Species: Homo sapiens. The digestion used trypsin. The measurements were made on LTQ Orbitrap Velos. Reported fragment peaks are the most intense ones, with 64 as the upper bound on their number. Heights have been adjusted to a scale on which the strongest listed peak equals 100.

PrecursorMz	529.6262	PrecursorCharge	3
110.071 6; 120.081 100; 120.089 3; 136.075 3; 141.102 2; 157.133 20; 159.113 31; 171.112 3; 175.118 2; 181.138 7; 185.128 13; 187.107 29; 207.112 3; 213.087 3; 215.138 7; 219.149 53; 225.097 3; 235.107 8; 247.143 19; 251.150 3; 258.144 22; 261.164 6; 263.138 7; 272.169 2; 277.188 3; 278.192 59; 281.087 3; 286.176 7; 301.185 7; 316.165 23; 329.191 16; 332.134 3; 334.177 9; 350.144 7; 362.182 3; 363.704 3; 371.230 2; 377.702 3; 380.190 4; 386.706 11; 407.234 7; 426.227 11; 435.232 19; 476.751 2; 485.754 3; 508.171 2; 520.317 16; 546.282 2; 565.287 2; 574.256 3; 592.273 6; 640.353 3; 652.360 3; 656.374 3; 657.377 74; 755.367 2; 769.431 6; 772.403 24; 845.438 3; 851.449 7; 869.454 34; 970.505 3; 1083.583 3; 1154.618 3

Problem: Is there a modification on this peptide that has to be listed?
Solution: Yes, it has a heavy SILAC label on R14.

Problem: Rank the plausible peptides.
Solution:
- VFSVAITPDHLEPR(+6.02) (prob. 99%)

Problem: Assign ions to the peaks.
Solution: Imm-F (120.081), y5 (657.377), y2 (278.192), a2 (219.149), y7 (869.454), internal SV-CO (159.113), internal SV (187.107), y6 (772.403), b3-H2O (316.165), internal SVA (258.144), internal AI-CO (157.133), b2 (247.143), y7²⁺ (435.232), y5²⁺ (329.191), y4 (520.317), internal AI (185.128), y7-H2O²⁺ (426.227), y6²⁺ (386.706), b3 (334.177), internal FS (235.107), y1 (181.138), internal IT (215.138), y3 (407.234), y7-H2O (851.449), internal AIT (286.176), internal PDH (350.144), y2-NH3 (261.164), internal PDHLE (592.273), Imm-H (110.071), internal HLE (380.190), internal HLE-H2O (362.182), internal VA (171.112), internal FS-CO (207.112), internal HL (251.150), y9 (1083.583), internal PD (213.087), y6-H2O²⁺ (377.702), y8²⁺ (485.754), y8 (970.505), y10 (1154.618), y5-NH3 (640.353), internal SVAI (371.230), y6-NH3 (755.367), y8-H2O²⁺ (476.751)

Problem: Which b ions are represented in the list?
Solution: b2 and b3.

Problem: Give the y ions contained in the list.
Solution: y1, y2, y3, y4, y5, y6, y7, y8, y9 and y10.

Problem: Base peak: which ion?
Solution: The signal at m/z 120.081 corresponds to Imm-F, namely the immonium ion of phenylalanine.